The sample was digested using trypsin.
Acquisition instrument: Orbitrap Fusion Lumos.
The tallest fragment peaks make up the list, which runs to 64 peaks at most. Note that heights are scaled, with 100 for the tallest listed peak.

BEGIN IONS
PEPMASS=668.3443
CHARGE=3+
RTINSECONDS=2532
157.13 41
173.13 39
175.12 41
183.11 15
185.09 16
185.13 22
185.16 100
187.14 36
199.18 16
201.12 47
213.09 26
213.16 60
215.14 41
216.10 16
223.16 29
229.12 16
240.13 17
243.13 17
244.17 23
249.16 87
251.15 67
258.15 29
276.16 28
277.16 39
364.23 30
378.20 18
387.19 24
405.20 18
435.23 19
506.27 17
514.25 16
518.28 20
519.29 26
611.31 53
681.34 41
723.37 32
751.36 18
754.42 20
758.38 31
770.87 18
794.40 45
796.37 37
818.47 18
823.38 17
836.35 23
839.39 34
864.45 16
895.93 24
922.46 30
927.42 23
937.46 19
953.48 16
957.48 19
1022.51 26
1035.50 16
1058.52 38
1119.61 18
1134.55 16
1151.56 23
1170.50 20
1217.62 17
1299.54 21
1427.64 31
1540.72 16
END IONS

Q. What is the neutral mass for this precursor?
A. First m/z − 1.00728, then × 3: 2002.011 Da.

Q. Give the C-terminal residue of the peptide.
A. K = lysine.

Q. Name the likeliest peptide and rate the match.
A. VILHLKDDQMEYLEEK (99%)

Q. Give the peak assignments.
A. y2+ (276.16), y3+ (405.20), y4+ (518.28), y5+ (681.34), y10+ (1299.54), y11+ (1427.64), y12+ (1540.72), y12++ (770.87), y13++ (839.39), y14++ (895.93), b2+ (213.16), y2-H2O+ (258.15), y3-H2O+ (387.19), a2+ (185.16), int. ILH (364.23)